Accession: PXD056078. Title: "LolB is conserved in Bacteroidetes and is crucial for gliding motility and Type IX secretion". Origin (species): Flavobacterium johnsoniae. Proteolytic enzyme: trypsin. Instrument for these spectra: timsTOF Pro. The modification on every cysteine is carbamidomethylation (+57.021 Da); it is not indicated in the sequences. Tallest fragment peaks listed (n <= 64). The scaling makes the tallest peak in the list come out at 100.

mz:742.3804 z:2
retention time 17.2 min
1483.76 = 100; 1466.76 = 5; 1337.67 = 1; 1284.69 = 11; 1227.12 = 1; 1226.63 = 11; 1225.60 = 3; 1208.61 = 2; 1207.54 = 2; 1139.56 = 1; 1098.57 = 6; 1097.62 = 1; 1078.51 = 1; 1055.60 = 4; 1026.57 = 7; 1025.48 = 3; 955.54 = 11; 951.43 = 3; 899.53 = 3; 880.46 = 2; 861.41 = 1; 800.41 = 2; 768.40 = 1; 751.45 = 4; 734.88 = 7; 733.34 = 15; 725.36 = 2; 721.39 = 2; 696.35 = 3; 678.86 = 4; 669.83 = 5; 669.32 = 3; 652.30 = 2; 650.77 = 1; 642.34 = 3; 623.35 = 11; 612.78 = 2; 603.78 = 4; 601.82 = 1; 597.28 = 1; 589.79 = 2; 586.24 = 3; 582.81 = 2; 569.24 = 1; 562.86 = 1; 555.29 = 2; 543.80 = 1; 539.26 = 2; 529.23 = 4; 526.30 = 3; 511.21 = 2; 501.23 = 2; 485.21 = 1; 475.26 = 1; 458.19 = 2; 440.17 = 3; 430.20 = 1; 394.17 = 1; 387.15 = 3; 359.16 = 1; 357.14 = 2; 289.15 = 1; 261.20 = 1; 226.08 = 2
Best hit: EAGEAAGFKPHELK 99%
Intensity explained: 63%
Bonds covered: 11 of 13
Peak labels: parent = 1483.76; y5 = 623.35; y11 = 1226.63; y8 = 955.54; y9 = 1026.57; b6 = 529.23; b12-18(2+) = 603.78; y6 = 751.45; b7 = 586.24; y12(2+) = 642.34; b5-18 = 440.17; b13(2+) = 669.32; b4 = 387.15; y4 = 526.30; b5 = 458.19; b12-17 = 1207.54; b11-18(2+) = 539.26; b6-18 = 511.21; b12(2+) = 612.78; a6 = 501.23; y10 = 1097.62; b13 = 1337.67; a5 = 430.20; a4 = 359.16; b9 = 861.41; b11-17 = 1078.51